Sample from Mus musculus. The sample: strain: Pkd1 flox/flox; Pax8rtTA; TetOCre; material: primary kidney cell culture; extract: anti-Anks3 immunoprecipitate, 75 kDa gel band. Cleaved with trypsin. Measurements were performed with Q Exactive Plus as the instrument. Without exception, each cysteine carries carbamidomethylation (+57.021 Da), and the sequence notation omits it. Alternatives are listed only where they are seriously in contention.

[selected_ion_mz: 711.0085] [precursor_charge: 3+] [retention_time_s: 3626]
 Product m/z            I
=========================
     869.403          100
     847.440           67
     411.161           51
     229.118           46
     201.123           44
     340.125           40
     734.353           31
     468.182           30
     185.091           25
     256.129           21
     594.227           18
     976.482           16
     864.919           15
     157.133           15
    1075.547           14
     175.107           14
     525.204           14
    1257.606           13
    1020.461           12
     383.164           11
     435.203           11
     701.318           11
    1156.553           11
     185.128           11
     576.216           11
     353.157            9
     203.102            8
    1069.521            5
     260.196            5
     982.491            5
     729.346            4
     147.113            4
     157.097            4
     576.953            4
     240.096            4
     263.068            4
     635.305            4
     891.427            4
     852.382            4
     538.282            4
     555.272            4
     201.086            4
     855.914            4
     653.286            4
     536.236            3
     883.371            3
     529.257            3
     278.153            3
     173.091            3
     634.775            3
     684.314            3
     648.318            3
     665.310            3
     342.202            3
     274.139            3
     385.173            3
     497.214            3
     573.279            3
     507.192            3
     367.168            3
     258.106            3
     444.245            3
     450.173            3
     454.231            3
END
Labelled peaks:
mz,ion
701.318,y5
869.403,y7
435.203,y7^2+
982.491,y8
1069.521,y9
1156.553,y10
1257.606,y11
864.919,y16^2+
203.102,b2
274.139,b3
852.382,y7-NH3
855.914,y16-H2O^2+
185.091,b2-H2O
256.129,b3-H2O
385.173,b4-H2O
175.107,a2
Putative peptide: TTAEPSSSLTSSIPASCHQR[+14.0157], very weak, 35%; another sequence or form, moderate, 65%